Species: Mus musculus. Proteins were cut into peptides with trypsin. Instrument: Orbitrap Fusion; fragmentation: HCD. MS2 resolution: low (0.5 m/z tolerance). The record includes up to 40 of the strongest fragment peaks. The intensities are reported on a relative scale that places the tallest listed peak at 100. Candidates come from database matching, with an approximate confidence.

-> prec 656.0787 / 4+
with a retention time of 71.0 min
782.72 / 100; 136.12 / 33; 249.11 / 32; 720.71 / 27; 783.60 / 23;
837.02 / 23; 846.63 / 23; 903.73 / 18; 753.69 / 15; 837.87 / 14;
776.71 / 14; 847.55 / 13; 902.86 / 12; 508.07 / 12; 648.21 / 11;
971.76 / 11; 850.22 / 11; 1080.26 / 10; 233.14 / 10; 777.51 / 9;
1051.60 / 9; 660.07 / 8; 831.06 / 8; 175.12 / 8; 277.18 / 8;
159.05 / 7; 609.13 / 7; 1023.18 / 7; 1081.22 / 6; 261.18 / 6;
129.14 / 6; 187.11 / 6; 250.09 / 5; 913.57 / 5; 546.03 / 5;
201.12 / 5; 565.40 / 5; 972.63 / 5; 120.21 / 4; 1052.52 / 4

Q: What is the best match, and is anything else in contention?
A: LYSVNCHLNMETSDFLGGLRPVR (prob. 0.99)

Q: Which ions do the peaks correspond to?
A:
| m/z | ion |
|---|---|
| 120.21 | Imm-F |
| 136.12 | Imm-Y |
| 175.12 | y1 |
| 249.11 | a2 |
| 277.18 | b2 |
| 508.07 | y9^2 |
| 565.40 | y10^2 |
| 609.13 | y11^2 |
| 648.21 | y17^3 |
| 720.71 | y19^3 |
| 753.69 | y20^3 |
| 782.72 | y21^3 |
| 837.02 | y22^3 |
| 846.63 | y15^2 |
| 902.86 | y16^2 |
| 913.57 | b8-NH3 |
| 971.76 | y17^2 |
| 1023.18 | y18^2 |
| 1080.26 | y19^2 |

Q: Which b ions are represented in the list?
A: b2.

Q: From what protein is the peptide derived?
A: Midasin (Mdn1, A2ANY6), residues 1407 to 1429.